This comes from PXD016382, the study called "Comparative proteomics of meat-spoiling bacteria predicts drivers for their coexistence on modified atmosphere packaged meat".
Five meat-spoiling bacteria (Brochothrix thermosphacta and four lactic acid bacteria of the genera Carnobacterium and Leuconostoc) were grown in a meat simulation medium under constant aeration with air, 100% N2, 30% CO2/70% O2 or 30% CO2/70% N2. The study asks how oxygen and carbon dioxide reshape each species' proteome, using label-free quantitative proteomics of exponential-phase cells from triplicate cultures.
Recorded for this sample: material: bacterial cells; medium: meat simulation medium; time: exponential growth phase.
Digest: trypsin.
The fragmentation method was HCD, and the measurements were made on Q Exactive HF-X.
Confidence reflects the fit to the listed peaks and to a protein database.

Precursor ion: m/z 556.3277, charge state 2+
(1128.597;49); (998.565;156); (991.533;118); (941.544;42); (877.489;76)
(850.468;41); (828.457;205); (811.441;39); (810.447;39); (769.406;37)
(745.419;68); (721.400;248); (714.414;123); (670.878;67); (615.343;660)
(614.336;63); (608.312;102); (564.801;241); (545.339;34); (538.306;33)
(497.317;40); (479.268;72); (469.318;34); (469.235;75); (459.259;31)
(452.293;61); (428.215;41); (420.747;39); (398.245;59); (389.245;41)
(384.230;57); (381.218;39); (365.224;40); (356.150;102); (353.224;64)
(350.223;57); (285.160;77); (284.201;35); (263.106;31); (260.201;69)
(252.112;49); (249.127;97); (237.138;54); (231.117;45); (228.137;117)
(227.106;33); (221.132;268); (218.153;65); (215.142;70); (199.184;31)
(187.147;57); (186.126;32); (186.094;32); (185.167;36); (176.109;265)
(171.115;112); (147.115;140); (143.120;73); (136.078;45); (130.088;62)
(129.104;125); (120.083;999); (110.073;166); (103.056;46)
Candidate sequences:
1. LGLNVPEELK (0.99)
Precursor error: +11.1 ppm | Intensity explained: 36% | Taxon: Carnobacterium divergens | Order not shown by the fragments: P6-E7
What each peak is: y1 147.12, y2 260.20, y3 389.25, y5 615.34, y6 714.41, y7 828.46, y8 941.54, y9 998.57, b2 171.12, b3 284.20, b4 398.25, b5 497.32, y1-H2O 129.10, y1-NH3 130.09, y7-H2O 810.45, b4-NH3 381.22, a2 143.12, a5 469.32, int GLN 285.16, int PEE 356.15, int GLNV 384.23, int PEEL 469.24